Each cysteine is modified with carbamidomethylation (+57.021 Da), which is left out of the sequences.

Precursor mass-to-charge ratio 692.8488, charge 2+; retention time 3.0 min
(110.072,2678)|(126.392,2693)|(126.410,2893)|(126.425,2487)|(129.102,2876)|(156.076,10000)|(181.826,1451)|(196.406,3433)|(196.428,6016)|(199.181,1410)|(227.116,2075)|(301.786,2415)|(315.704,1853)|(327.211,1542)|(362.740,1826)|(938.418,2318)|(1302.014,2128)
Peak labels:
y1 156.076
H immonium 110.072
y9 938.418
y2 227.116
a2 199.181
Best match: LIGYHGHTHAAAH
How sure: 90%
Next best: none found
Formula: C62H89N21O16; Precursor mass error: +2.5 ppm; Protein: Uncharacterized protein (SMACR_01327, A0A8S8ZUZ6); Taxon: Sordaria macrospora; Precursor neutral mass: 1383.683 Da; Residues whose order the peaks leave open: L1-Y4, H5-A11

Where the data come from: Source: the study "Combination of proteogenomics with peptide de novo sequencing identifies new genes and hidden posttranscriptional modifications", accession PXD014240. Derived from Sordaria macrospora. Sample conditions: strain: R19027 (wild type); genotype: wild type; genome: PRJNA391581; material: mycelium; time: 7 days; medium: BMM liquid medium; method: trypsin digestion, pH 8. Enzymatic digestion was performed using trypsin.